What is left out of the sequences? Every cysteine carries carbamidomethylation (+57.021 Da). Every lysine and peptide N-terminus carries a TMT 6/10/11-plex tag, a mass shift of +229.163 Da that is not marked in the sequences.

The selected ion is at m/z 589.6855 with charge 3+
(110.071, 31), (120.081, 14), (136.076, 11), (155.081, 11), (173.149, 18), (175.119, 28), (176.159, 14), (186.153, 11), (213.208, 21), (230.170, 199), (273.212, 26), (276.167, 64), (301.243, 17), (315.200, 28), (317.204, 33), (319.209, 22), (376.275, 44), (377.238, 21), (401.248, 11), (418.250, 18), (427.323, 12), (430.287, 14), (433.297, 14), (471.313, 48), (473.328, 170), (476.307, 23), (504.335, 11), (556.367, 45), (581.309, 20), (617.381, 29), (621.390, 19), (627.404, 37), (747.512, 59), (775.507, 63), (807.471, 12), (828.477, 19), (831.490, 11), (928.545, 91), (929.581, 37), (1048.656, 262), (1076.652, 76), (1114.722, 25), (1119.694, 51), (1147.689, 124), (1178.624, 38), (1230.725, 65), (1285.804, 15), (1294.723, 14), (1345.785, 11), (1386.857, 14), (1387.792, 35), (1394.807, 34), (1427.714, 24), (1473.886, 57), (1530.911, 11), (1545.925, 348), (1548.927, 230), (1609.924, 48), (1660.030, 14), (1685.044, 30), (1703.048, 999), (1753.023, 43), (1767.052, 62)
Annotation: y1 = 376.275 | y2 = 473.328 | b1 = 317.204 | b2 = 418.250 | b3 = 775.507 | b5 = 929.581 | b6 = 1076.652 | b7 = 1147.689 | b8 = 1294.723 | y3-CH4SO = 556.367 | y4-CH4SO = 627.404 | y6-CH4SO = 831.490 | y7-CH4SO = 928.545 | y8-CH4SO = 1285.804 | y9-CH4SO = 1386.857 | b8-CH4SO = 1230.725 | a3 = 747.512 | a6 = 1048.656 | a7 = 1119.694 | precursor = 1767.052 | immonium F = 120.081 | whole tag = 230.170
Assignment: STKPGFAM[+15.9949]PK (99%)
Precursor error: -1.3 ppm | Organism: Homo sapiens | Neutral mass: 1766.035 Da

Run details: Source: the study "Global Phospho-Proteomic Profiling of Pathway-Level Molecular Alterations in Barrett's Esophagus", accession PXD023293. This one is from Homo sapiens. Proteolytic enzyme: trypsin. Run on Q Exactive HF-X. Multiply charged fragments may be listed at their singly charged m/z, since the data were charge-deconvoluted.